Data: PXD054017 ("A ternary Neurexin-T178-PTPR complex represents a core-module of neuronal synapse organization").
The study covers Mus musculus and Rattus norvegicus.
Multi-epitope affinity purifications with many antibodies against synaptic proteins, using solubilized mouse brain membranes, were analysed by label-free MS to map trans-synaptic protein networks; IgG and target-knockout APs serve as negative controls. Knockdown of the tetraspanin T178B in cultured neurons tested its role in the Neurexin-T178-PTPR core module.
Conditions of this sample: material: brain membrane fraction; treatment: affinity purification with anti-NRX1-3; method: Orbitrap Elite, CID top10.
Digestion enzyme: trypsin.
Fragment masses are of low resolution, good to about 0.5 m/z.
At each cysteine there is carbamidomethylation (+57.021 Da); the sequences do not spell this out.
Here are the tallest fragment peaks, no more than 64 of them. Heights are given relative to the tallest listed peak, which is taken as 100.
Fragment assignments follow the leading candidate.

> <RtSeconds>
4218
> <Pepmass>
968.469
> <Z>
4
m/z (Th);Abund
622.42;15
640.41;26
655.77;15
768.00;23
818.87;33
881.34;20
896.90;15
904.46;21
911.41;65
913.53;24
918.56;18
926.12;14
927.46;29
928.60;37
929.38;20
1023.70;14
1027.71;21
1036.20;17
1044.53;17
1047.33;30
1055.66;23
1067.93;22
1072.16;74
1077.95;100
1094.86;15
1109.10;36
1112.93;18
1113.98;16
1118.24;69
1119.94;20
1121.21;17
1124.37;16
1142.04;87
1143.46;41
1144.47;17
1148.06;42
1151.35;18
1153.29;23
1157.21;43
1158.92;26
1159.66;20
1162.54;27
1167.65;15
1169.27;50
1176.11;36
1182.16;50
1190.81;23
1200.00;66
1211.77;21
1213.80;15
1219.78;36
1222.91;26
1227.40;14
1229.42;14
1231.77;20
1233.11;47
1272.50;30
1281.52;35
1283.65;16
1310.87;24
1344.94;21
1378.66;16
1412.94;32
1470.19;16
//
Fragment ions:
1162.54 y10
1378.66 y12
768.00 y13^2
1118.24 y19^2
1167.65 y20^2
1231.77 y21^2
1281.52 y22^2
911.41 y24^3
1077.95 y29^3
1148.06 y31^3
1190.81 y33^3
640.41 b7
1211.77 b13
1112.93 b22^2
1169.27 b23^2
1412.94 b27^2
1470.19 b28^2
622.42 b7-H2O
1047.33 y9 or b21-H2O^2
Sequence: VTTGAPIPCGADAVVQVEDTELIRESDDGTEELEVR (0.90)
Calculated mass: 3869.8477 Da
Share of listed intensity explained: 34%
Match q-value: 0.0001
Order not fixed by the main ion series: V1-T3, G4-A5, P6-I7, P8-D12, E18-L22, E25-S26, G29-R36